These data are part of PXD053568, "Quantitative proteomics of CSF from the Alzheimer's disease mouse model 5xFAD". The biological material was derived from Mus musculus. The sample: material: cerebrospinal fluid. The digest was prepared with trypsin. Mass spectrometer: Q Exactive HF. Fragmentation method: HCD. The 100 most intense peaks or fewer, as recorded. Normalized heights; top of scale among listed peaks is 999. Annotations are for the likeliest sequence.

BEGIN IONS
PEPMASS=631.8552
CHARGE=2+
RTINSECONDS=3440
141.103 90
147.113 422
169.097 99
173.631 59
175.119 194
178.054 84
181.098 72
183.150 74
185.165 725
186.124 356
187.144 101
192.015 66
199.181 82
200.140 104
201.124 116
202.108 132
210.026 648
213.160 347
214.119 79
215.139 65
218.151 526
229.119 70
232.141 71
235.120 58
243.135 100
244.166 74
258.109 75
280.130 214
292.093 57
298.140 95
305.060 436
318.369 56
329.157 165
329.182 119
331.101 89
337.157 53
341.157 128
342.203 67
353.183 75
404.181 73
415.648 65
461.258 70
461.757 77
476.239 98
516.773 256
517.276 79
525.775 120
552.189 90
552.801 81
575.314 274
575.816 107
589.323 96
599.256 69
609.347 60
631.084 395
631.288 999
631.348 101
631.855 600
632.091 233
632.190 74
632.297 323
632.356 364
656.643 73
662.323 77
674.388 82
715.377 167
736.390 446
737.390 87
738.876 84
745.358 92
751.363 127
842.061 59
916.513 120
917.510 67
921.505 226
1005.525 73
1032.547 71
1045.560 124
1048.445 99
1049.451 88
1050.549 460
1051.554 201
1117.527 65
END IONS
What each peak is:
m/z 185.165: a2
m/z 631.855: precursor++
m/z 218.151: y2
m/z 1050.549: y8
m/z 736.390: y6
m/z 147.113: y1
m/z 213.160: b2
m/z 575.314: y9++
m/z 516.773: y8-H2O++
m/z 921.505: y7
m/z 1051.554: y8 13C
m/z 1045.560: b8
m/z 525.775: y8++
m/z 916.513: b7
m/z 329.182: y3-H2O
m/z 201.124: y2-NH3
m/z 575.816: y9++ 13C
m/z 200.140: y2-H2O
m/z 243.135: internal LE
m/z 476.239: y4
m/z 589.323: y5
m/z 737.390: y6 13C
m/z 674.388: b5
m/z 517.276: y8-H2O++ 13C
m/z 461.757: y7++ 13C
m/z 1032.547: y8-H2O
m/z 461.258: y7++
m/z 229.119: internal VE
m/z 342.203: b3
m/z 917.510: b7 13C
m/z 215.139: internal LE-CO
Possible sequences:
* LVEK(cam)FLEEAK | 0.90
Modified residues: carbamidomethylation on K4
Molecular formula: C58H95N13O18
Theoretical neutral mass: 1261.6918 Da
Cleavages seen: 9 of 9
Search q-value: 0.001
Measured neutral mass: 1261.696 Da
Order not fixed by the main ion series: none